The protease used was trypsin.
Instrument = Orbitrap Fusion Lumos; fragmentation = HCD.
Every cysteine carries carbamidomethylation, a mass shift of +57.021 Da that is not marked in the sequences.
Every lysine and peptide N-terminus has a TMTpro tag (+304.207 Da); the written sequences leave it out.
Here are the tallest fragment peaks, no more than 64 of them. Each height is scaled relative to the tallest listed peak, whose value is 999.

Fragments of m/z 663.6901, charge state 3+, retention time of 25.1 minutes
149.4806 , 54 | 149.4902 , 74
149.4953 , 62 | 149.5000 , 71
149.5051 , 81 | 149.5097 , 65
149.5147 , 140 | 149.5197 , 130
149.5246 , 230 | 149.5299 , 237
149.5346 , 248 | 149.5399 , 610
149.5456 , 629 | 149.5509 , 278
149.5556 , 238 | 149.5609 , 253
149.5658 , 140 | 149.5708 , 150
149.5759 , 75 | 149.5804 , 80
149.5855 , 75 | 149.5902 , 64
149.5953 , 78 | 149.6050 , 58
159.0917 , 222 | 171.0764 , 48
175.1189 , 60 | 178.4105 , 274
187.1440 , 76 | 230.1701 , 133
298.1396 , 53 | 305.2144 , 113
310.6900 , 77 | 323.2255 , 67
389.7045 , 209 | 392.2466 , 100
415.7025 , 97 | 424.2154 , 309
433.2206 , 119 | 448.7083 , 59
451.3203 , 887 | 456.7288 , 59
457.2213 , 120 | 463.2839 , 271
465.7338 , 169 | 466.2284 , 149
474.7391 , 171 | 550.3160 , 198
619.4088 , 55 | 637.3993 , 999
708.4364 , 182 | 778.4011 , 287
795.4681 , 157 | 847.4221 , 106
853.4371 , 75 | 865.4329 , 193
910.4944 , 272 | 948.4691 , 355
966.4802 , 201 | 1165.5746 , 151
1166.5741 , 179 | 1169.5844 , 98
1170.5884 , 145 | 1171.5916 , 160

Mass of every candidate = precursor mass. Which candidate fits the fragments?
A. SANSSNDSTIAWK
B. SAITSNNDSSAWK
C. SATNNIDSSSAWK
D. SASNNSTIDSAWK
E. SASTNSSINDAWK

Choice D, SASNNSTIDSAWK.

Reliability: near certain, 99%
Peak assignments: 159.0917 (immonium W); 305.2144 (tag ion); 310.6900 (y2-NH3^2+); 392.2466 (b1); 451.3203 (y1); 463.2839 (b2); 550.3160 (b3); 637.3993 (y2); 708.4364 (y3); 778.4011 (b5); 795.4681 (y4); 847.4221 (b6-H2O); 865.4329 (b6); 910.4944 (y5); 948.4691 (b7-H2O); 966.4802 (b7)